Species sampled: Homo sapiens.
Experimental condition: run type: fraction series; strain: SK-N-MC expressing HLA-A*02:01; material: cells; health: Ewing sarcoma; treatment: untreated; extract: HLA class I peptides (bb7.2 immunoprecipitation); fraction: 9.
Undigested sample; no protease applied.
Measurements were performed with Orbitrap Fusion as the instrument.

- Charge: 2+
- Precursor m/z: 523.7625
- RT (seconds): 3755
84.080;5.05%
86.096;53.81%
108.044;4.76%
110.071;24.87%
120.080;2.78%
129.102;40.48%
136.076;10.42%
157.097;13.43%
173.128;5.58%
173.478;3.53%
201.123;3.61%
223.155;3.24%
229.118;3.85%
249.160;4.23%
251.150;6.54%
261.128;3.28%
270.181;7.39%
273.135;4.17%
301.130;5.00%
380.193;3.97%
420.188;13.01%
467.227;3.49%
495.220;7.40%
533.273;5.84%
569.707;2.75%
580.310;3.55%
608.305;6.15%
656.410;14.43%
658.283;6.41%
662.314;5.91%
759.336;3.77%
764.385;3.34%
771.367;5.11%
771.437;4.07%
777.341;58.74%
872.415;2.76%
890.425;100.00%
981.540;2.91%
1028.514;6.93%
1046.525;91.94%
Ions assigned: 86.096 [imm L/I], 110.071 [imm H], 129.102 [a2], 136.076 [imm Y], 157.097 [b2], 201.123 [internal-ID-CO], 223.155 [internal-LH-CO], 229.118 [internal-ID], 251.150 [internal-LH], 270.181 [b3], 273.135 [internal-HY-CO], 301.130 [internal-HY], 380.193 [internal-ELH], 420.188 [y3], 495.220 [internal-DELH], 533.273 [y4], 662.314 [y5], 759.336 [y6-H2O], 777.341 [y6], 872.415 [y7-H2O], 890.425 [y7]
First choice: GVIDELHYT (0.99)
Explained intensity: 68%
Bonds covered: 5 of 8
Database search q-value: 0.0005
Protein's organism: Homo sapiens
Neutral mass: 1045.510 Da
Residues the ladder does not order: G1-V2, H7-T9